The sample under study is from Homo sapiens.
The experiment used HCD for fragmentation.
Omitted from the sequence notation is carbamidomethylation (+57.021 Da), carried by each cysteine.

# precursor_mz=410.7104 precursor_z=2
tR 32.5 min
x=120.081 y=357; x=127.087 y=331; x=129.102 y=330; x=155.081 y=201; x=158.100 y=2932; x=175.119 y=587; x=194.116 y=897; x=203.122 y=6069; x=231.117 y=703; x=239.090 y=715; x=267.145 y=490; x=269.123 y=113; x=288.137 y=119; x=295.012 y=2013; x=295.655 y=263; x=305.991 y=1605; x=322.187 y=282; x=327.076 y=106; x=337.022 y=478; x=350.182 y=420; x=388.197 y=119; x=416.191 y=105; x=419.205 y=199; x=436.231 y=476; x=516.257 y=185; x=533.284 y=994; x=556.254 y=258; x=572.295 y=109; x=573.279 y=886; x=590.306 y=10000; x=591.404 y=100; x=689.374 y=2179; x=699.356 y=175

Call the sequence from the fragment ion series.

Given a precursor m/z of 410.7104 and a charge of 2+, the neutral mass equals 819.406 Da.

The y ladder begins at 19.018 (water plus a proton) and is read from the C-terminus:
y1 175.119: +156.101 = R
y2 322.187: +147.068 = F
y3 436.231: +114.044 = N
y4 533.284: +97.053 = P
y5 590.306: +57.022 = G
y6 689.374: +99.068 = V
From the final y ion to the whole peptide (MH+): 131.04 = M

b fragments, read from the N-terminus, starting with one proton (1.007):
b2 231.117: +230.110 = tentatively E + T, or M + V, order unknown
b3 288.137: +57.020 = G

Result: MVGPNFR, 819.406 Da (calculated).

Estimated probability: 0.99
Fragment ions:
| m/z | ion |
|---|---|
| 590.306 | y5 |
| 203.122 | a2 |
| 689.374 | y6 |
| 533.284 | y4 |
| 573.279 | y5-17 |
| 231.117 | b2 |
| 175.119 | y1 |
| 267.145 | y4^2 |
| 436.231 | y3 |
| 120.081 | F immonium |
| 127.087 | int(GP-28) |
| 322.187 | y2 |
| 295.655 | y5^2 |
| 155.081 | int(GP) |
| 419.205 | y3-17 |
| 516.257 | y4-17 |
| 288.137 | b3 |
| 269.123 | int(GPN) |
| 416.191 | int(GPNF) |